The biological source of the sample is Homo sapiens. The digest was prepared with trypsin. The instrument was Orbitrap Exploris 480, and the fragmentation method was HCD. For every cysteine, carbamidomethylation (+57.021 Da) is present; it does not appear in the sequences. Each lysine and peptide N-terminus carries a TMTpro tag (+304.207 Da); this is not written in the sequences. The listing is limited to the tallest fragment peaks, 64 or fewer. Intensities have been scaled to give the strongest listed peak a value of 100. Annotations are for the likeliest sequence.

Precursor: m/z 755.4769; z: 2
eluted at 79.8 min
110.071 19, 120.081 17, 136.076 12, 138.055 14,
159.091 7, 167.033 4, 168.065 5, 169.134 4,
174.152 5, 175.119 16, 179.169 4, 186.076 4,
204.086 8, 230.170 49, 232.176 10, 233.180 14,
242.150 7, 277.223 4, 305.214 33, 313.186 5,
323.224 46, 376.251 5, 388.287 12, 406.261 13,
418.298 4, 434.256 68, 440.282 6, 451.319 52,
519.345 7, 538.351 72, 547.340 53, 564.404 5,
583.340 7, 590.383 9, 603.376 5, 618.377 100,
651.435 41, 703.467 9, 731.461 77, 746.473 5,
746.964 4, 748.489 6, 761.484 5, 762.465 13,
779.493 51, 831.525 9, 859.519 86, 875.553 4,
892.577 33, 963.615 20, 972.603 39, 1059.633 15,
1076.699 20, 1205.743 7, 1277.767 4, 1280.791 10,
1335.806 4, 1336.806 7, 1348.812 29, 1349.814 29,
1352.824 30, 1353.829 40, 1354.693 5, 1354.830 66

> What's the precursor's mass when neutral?
1508.939 Da, where the mass equals 2 times (m/z − 1.00728).

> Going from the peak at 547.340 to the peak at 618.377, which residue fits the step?
The two peaks differ by 71.037; this matches alanine (A), residue mass 71.037.

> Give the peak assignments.
451.319 y1 +K; 538.351 y2 +S; 651.435 y3 +I; 779.493 y4 +Q; 892.577 y5 +I; 963.615 y6 +A; 1076.699 y7 +L; 434.256 b1 +E; 547.340 b2 +L; 618.377 b3 +A; 731.461 b4 +I; 859.519 b5 +Q; 972.603 b6 +I; 1059.633 b7 +S; 761.484 y4-H2O; 762.465 y4-NH3; 875.553 y5-NH3; 406.261 a1; 519.345 a2; 590.383 a3; 703.467 a4; 831.525 a5; 746.473 precursor-H2O^2; 746.964 precursor-NH3^2; 242.150 int. IQ; 313.186 int. AIQ; 305.214 cleaved tag

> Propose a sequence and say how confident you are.
ELAIQISK [99%]

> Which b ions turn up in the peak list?
b1, b2, b3, b4, b5, b6 and b7.

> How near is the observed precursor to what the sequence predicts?
The calculated value is m/z 755.4784, and the resulting error is -2.0 ppm.

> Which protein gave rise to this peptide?
Integrin alpha-1 (ITGA1, P56199), residues 1126 to 1133.

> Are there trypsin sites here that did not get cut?
No missed sites.